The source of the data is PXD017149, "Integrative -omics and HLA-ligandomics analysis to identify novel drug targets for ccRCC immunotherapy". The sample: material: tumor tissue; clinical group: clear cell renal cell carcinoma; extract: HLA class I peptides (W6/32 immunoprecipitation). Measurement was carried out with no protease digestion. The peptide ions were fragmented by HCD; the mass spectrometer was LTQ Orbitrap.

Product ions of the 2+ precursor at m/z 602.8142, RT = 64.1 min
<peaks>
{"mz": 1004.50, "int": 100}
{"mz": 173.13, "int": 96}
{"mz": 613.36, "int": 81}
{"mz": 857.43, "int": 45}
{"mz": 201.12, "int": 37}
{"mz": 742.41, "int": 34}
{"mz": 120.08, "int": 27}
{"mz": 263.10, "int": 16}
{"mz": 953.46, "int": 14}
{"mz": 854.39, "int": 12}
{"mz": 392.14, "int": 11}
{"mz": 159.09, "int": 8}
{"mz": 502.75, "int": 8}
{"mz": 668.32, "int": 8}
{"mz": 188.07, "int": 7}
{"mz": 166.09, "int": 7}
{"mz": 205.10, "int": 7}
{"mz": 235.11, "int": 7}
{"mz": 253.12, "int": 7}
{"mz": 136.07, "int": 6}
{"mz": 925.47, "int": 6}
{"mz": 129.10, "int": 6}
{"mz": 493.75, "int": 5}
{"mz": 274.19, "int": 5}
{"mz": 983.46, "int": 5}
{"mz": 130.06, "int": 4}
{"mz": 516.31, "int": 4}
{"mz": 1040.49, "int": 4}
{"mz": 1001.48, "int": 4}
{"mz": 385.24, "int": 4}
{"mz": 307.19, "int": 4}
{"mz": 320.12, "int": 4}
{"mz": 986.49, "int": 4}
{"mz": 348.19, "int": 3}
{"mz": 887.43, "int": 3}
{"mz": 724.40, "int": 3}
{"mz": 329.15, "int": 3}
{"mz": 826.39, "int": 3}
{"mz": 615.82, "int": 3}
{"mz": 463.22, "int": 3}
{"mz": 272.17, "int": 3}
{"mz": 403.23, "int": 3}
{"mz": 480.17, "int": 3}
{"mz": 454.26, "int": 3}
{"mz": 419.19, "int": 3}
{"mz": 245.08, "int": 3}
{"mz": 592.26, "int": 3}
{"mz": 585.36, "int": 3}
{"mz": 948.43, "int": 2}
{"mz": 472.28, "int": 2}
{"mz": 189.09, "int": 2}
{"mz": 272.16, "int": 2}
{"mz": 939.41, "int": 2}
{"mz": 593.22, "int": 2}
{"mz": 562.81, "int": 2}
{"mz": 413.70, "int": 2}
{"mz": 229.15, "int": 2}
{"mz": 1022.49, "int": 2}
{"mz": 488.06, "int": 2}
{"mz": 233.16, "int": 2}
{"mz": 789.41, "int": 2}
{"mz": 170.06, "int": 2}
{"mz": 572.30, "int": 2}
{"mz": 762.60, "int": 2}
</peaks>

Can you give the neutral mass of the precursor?
1203.614 Da, i.e. (m/z − 1.00728) × 2.

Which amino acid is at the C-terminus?
Valine, i.e. V.

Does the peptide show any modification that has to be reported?
The answer is no.

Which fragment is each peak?
y2	274.19
y3	403.23
y4	516.31
y5	613.36
y5++	307.19
y6	742.41
y7	857.43
y8	1004.50
y8++	502.75
b2	201.12
b3	348.19
b4	463.22
b5	592.26
y6-H2O	724.40
y8-H2O	986.49
y8-H2O++	493.75
a2	173.13
internal FD-CO	235.11
internal DE	245.08
internal FD	263.10
internal FDE	392.14
immonium F	120.08

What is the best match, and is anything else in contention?
1. SIFDEPLERV, probability 0.99